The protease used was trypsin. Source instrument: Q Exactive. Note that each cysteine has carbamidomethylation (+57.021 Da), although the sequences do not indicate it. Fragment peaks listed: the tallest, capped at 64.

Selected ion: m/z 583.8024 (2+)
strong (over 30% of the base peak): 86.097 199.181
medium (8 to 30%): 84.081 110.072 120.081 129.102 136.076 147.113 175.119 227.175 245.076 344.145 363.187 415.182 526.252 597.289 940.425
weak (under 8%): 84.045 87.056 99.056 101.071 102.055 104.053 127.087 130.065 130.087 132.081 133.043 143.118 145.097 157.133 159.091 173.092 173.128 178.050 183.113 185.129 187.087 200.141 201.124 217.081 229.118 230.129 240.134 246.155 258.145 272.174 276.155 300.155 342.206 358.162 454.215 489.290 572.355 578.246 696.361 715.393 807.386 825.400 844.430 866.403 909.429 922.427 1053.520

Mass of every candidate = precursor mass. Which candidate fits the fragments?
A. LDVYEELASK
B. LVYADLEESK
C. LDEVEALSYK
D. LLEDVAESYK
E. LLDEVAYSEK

Answer: E

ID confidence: 99%
Marked peaks: imm(E-H2O) = 84.045, imm(K-NH3) = 84.081, imm(L/I) = 86.097, imm(E) = 102.055, y1-H2O = 129.102, y1-NH3 = 130.087, imm(Y) = 136.076, y1 = 147.113, a2 = 199.181, int. LD-CO = 201.124, int. SE = 217.081, b2 = 227.175, int. LD = 229.118, int. DE = 245.076, y2-H2O = 258.145, y2 = 276.155, int. EVA = 300.155, b3 = 342.206, int. DEV = 344.145, int. LDE = 358.162, y3 = 363.187, int. DEVA = 415.182, y4 = 526.252, y5 = 597.289, y6 = 696.361, y7-H2O = 807.386, y7 = 825.400, y8 = 940.425, y9 = 1053.520